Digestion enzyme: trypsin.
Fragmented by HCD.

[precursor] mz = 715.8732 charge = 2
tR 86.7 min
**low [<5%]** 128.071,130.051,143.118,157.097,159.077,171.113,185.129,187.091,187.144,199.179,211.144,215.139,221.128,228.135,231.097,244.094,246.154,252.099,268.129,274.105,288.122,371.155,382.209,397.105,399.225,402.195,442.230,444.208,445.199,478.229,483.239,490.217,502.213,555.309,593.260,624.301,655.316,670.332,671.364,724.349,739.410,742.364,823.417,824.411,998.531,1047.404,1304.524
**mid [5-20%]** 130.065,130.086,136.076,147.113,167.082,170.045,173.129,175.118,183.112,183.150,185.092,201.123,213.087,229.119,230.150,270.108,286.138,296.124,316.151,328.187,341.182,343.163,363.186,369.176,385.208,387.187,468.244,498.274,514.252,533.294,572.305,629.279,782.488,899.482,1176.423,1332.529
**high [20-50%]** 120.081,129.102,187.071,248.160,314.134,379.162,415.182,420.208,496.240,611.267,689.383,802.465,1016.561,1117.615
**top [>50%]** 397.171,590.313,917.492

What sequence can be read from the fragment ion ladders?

Precursor m/z 715.8732, charge 2+, neutral mass 1429.732 Da.

y ions, from the C-terminus, starting at water plus a proton (19.018):
y1 147.113: +128.095 = K
y2 248.160: +101.047 = T
y3 363.186: +115.026 = D
y4 420.208: +57.022 = G
y5 533.294: +113.086 = L/I
y6 590.313: +57.019 = G
y7 689.383: +99.070 = V
y8 802.465: +113.082 = L/I
y9 917.492: +115.027 = D
y10 1016.561: +99.069 = V
y11 1117.615: +101.054 = T
From the last y ion up to MH+: 313.12 = a gap that this step does not resolve

We read the b series from the N-terminus, starting from a proton (1.007):
b1 128.071: +127.064 = V with the terminal +27.99
b2 185.092: +57.021 = G
b3 314.134: +129.042 = E
b4 415.182: +101.048 = T
b5 514.252: +99.070 = V
b6 629.279: +115.027 = D
b7 742.364: +113.085 = L/I

The matched peptide reads [Formyl]-VGETVDLVGLGDTK and has a calculated mass of 1429.730 Da. The steps do not tell L from I, so the letters chosen there are not shown by the ladders.

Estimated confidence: 0.90
Labelled peaks: 147.11 y1+; 248.16 y2+; 363.19 y3+; 420.21 y4+; 533.29 y5+; 590.31 y6+; 689.38 y7+; 802.47 y8+; 917.49 y9+; 1016.56 y10+; 1117.62 y11+; 128.07 b1+; 185.09 b2+; 314.13 b3+; 415.18 b4+; 514.25 b5+; 629.28 b6+; 742.36 b7+; 129.10 y1-H2O+; 130.09 y1-NH3+; 230.15 y2-H2O+; 402.20 y4-H2O+; 572.31 y6-H2O+; 899.48 y9-H2O+; 167.08 b2-H2O+; 296.12 b3-H2O+; 397.17 b4-H2O+; 496.24 b5-H2O+; 611.27 b6-H2O+; 724.35 b7-H2O+; 823.42 b8-H2O+; 157.10 a2+; 286.14 a3+; 387.19 a4+; 143.12 int. GL-CO; 159.08 int. GE-CO; 171.11 int. GL; 173.13 int. TV-CO; 183.11 int. TV-H2O; 187.07 int. GE; 201.12 int. TV; 213.09 int. ET-H2O; 228.14 int. GLG; 229.12 int. DL; 231.10 int. ET; 274.11 int. GDT; 316.15 int. TVD; 328.19 int. VDL; 343.16 int. GLGD; 385.21 int. DLVG